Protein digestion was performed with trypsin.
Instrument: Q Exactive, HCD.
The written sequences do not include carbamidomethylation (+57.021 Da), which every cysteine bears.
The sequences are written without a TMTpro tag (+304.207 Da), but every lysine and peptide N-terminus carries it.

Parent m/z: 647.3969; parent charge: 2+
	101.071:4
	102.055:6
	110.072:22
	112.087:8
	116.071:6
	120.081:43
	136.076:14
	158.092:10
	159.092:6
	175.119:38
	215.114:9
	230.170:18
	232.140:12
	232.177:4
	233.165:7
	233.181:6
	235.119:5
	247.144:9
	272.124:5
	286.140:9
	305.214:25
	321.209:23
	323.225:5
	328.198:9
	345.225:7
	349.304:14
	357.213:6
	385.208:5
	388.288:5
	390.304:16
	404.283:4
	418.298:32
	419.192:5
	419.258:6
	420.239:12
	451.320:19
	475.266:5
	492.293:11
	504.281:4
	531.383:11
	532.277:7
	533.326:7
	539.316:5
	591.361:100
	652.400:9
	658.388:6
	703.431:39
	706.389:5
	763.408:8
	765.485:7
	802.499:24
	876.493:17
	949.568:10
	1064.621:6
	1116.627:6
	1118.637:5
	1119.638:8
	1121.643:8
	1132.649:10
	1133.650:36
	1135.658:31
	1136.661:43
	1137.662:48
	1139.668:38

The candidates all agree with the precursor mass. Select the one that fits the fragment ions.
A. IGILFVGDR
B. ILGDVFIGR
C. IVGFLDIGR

ILGDVFIGR (B). Ion types: b and y; matched: 4 for A, 13 for B and 6 for C.

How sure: firm
Ions assigned:
112.09	imm R-NH3
120.08	imm F
158.09	y1-NH3
175.12	y1
215.11	y2-NH3
232.14	y2
247.14	int. VF
272.12	int. GDV
286.14	int. LGD
305.21	cleaved tag
328.20	y3-NH3
345.23	y3
385.21	int. LGDV
390.30	a1
418.30	b1
419.19	int. GDVF
475.27	y4-NH3
492.29	y4
531.38	b2
591.36	y5
703.43	b4
706.39	y6
763.41	y7
802.50	b5
876.49	y8
949.57	b6